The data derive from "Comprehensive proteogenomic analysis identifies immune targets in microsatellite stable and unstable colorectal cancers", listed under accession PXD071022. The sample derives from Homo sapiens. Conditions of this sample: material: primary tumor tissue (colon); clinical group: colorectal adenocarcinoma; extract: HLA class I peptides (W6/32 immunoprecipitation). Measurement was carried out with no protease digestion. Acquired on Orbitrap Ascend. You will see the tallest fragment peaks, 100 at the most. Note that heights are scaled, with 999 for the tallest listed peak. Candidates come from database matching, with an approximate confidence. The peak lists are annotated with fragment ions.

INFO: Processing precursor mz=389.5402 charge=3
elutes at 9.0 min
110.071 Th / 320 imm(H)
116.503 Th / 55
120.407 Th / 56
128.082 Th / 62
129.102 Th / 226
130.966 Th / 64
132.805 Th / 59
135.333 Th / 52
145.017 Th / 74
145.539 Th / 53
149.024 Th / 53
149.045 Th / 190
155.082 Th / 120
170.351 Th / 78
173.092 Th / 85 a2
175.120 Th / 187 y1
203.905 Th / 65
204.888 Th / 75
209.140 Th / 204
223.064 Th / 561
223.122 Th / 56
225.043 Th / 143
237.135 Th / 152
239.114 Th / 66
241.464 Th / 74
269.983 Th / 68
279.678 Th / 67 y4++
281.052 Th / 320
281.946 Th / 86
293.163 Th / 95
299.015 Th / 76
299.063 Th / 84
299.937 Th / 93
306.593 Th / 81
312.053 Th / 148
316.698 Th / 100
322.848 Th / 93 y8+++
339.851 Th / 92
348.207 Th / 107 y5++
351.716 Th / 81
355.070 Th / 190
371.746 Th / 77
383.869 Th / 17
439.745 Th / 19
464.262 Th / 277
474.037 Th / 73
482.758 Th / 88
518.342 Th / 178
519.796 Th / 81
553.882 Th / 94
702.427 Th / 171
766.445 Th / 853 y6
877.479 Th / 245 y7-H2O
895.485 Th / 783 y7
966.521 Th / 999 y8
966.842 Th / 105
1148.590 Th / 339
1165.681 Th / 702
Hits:
#1 EAAEAHRQVR (0.99)
Formula: C47H79N19O16
Theoretical neutral mass: 1165.5952 Da
Precursor mass error: +3.0 ppm
Matched intensity: 37%
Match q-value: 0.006
Measured neutral mass: 1165.599 Da
Order not shown by the fragments: E1-A2, R7-V9